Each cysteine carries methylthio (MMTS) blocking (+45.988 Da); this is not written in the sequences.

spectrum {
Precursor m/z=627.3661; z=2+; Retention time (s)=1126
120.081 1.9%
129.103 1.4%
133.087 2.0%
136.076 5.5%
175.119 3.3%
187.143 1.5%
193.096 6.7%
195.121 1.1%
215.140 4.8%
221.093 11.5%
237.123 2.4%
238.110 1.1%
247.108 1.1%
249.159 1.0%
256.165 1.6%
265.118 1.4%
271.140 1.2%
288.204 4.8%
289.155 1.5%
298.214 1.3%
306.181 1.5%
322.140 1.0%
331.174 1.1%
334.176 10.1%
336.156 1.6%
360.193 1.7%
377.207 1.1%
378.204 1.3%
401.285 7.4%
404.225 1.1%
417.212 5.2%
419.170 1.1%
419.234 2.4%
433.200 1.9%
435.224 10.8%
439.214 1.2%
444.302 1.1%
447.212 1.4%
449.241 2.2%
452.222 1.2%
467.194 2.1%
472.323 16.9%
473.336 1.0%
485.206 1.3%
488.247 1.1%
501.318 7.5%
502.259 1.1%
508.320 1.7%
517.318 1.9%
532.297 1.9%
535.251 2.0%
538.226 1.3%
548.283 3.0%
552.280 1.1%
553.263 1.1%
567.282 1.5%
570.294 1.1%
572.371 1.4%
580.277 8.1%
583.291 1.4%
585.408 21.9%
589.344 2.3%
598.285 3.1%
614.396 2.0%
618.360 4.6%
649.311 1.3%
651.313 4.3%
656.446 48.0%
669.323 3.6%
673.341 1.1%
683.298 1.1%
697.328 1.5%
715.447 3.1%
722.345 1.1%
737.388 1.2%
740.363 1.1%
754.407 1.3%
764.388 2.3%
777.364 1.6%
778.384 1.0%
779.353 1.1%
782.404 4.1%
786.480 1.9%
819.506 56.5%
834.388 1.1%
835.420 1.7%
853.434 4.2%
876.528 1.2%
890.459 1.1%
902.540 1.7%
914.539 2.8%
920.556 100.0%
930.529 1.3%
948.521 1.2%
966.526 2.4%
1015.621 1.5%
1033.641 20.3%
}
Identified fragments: 175.119 is y1 +R | 288.204 is y2 +L | 401.285 is y3 +L | 472.323 is y4 +A | 585.408 is y5 +L | 656.446 is y6 +A | 819.506 is y7 +Y | 920.556 is y8 +T | 1033.641 is y9 +I | 517.318 is y9++ | 221.093 is b2 +GY | 334.176 is b3 +I | 435.224 is b4 +T | 598.285 is b5 +Y | 669.323 is b6 +A | 782.404 is b7 +L | 853.434 is b8 +A | 966.526 is b9 +L | 902.540 is y8-H2O | 1015.621 is y9-H2O | 508.320 is y9-H2O++ | 417.212 is b4-H2O | 580.277 is b5-H2O | 651.313 is b6-H2O | 764.388 is b7-H2O | 835.420 is b8-H2O | 948.521 is b9-H2O | 193.096 is a2 | 306.181 is a3 | 570.294 is a5 | 754.407 is a7 | 618.360 is prec-H2O++ | 187.143 is internal-IT-CO | 215.140 is internal-IT | 237.123 is internal-TY-CO | 247.108 is internal-TY-H2O | 256.165 is internal-ALA | 265.118 is internal-TY | 298.214 is internal-LAL | 336.156 is internal-TYA | 360.193 is internal-YIT-H2O | 378.204 is internal-YIT | 449.241 is internal-ITYA | 136.076 is Imm-Y
Plausible peptides: {"GYITYALALLR": "99%"}
Modifications: none
Theoretical neutral mass: 1252.7180 Da
Precursor mass error: -0.2 ppm
Bonds covered: 9 of 10
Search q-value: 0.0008
Observed mass: 1252.718 Da
Further peaks fit a co-eluting peptide: GVNPDEAVALGAATLGGVLR/3 at m/z 627.34, with 271.140 is b3 | 614.396 is y6 | 683.298 is b7 | 715.447 is y7 | 786.480 is y8 | 914.539 is y10

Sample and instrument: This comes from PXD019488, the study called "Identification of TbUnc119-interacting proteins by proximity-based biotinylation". The sample was prepared from Trypanosoma brucei. The sample: strain: procyclic form; material: cells; genotype: N-terminal BioID2 fusion of TbUnc119 (3HA-BioID2-TbUnc119), cumate-inducible; treatment: proximity biotinylation bait: TbUnc119; extract: streptavidin affinity-purified biotinylated proteins, on-bead trypsin digest. Protein cleavage by trypsin. Spectra from TripleTOF 5600.